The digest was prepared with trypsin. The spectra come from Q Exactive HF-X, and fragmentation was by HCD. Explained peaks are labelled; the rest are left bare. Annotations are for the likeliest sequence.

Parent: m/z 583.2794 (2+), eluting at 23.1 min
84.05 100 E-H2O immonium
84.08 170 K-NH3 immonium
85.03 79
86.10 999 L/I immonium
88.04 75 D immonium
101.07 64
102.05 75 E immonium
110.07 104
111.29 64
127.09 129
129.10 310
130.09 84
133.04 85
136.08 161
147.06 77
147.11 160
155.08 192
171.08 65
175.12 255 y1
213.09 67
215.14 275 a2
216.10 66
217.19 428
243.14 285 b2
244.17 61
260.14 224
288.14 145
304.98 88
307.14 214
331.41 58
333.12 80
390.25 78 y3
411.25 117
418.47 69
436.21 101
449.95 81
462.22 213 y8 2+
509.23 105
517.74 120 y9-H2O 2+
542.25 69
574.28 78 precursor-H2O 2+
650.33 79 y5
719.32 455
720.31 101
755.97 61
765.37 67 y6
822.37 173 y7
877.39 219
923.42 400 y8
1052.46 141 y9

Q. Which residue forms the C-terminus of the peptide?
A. Arginine, i.e. R.

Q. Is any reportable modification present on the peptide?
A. Modifications to report: none.

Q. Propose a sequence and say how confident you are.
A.
1. IETGDEMSKR [confident, 99%]

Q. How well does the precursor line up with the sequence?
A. Calc. m/z 583.2795, error -0.2 ppm.

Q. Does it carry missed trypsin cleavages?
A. 1 skipped, after K9.

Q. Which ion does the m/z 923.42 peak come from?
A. At m/z 923.42 the ion is y8, which denotes the last 8 residues (TGDEMSKR), charge 1+.